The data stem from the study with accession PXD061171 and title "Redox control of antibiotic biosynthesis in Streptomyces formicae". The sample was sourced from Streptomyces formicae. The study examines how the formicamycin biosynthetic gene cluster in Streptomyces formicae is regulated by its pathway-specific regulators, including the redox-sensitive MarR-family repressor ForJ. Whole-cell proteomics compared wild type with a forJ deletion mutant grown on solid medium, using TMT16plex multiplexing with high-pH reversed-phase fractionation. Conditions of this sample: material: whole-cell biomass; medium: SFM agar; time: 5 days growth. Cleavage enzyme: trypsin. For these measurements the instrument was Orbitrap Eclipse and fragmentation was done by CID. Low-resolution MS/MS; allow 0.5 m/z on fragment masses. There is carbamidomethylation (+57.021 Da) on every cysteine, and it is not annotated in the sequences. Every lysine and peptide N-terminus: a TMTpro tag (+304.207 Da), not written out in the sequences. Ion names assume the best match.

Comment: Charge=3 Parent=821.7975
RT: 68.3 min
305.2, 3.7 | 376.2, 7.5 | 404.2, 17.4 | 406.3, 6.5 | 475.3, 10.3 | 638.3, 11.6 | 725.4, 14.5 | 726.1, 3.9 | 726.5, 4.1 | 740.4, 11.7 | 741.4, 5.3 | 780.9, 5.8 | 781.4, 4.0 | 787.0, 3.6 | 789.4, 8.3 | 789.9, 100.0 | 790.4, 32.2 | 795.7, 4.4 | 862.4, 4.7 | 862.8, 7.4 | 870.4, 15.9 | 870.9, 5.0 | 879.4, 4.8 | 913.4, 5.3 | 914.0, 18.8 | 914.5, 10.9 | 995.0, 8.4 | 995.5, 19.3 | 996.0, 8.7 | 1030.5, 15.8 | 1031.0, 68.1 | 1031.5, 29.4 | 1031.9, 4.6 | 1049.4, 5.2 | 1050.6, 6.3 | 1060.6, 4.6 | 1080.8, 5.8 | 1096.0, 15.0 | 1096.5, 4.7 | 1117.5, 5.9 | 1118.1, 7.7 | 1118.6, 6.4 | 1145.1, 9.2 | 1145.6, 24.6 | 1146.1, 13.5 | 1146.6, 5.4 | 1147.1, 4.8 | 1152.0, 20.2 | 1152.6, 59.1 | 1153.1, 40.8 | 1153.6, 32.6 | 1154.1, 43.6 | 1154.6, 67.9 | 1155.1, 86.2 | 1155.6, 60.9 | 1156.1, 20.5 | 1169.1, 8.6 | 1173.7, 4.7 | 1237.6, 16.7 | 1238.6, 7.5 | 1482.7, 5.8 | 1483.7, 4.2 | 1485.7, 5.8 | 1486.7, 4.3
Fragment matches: y8 at 740.4 | y18^2 at 870.4 | y19^2 +S at 914.0 | y20^2 +Y at 995.0 | y21^2 +A at 1031.0 | b1 +V at 404.2 | b2 +A at 475.3 | b3 +Y at 638.3 | b4 +S at 725.4 | b14^2 at 862.4 | b20^2 at 1096.0 | b21^2 +V at 1145.6 | y9-NH3 at 879.4 | b9-H2O at 1152.6 | a1 at 376.2 | y8 iso1 at 741.4
Putative peptide: VAYSPSFGGQVAVRPGVAAAVR, 0.90
Mods: only the fixed ones | Chemical formula: C105[13C]7H180N30[15N]2O30 | Precursor error: -0.5 ppm | Precursor neutral mass: 2462.371 Da